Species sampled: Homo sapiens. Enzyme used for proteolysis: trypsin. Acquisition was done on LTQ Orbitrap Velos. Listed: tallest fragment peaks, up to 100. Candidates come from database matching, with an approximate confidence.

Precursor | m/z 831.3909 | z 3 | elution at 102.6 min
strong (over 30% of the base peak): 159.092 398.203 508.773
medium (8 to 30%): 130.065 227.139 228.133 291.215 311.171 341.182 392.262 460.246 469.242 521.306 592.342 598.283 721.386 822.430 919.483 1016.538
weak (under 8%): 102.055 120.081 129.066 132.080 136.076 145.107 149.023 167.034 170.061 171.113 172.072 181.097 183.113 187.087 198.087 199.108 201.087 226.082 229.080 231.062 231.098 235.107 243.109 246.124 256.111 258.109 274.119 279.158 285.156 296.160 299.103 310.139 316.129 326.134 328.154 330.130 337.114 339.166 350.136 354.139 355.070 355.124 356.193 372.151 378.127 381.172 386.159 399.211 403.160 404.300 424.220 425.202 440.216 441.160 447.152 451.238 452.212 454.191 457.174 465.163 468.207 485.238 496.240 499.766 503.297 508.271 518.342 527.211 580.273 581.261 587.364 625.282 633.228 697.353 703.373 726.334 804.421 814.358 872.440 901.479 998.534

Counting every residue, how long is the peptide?
21 amino acid residues.

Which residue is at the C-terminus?
Lysine (K).

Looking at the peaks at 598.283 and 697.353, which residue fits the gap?
The difference is 99.070, which corresponds to valine (V), residue mass 99.068.

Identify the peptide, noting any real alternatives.
  (ac)-ALNGAEVDDFSWEPPTEAETK(itraq4): very high, 99%

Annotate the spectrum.
102.055: imm(E)
120.081: imm(F)
129.066: internal GA
159.092: imm(W)
171.113: internal PT-CO
172.072: internal NG
181.097: internal PT-H2O
199.108: internal PT
201.087: internal AE
227.139: b2
228.133: internal LN
231.062: internal DD
231.098: internal TE
235.107: internal FS
243.109: internal NGA
246.124: internal SW-CO
258.109: internal GAE
274.119: internal SW
285.156: internal LNG
291.215: y1
296.160: internal PPT
316.129: internal WE
330.130: internal VDD
341.182: b3
350.136: internal DFS
356.193: internal LNGA
372.151: internal NGAE
378.127: internal DDF
392.262: y2
398.203: b4
403.160: internal SWE
425.202: internal EPPT
452.212: b5-NH3
460.246: y7^2
465.163: internal DDFS
469.242: b5
496.240: internal PPTEA
499.766: y8-H2O^2
503.297: y3-H2O
508.773: y8^2
521.306: y3
580.273: b6-H2O
581.261: b6-NH3
592.342: y4
598.283: b6
625.282: internal PPTEAE
697.353: b7
703.373: y5-H2O
721.386: y5
804.421: y6-H2O
822.430: y6
901.479: y7-H2O
919.483: y7
998.534: y8-H2O
1016.538: y8

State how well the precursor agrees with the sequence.
Theory gives m/z 831.3910; the error is then -0.2 ppm.

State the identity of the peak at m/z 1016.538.
m/z 1016.538 is identified as y8, representing the last 8 residues (PPTEAETK), charge 1+.

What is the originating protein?
Protein ZNRD2 (ZNRD2, O60232), residues 2 to 22.

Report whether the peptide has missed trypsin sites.
The peptide contains none.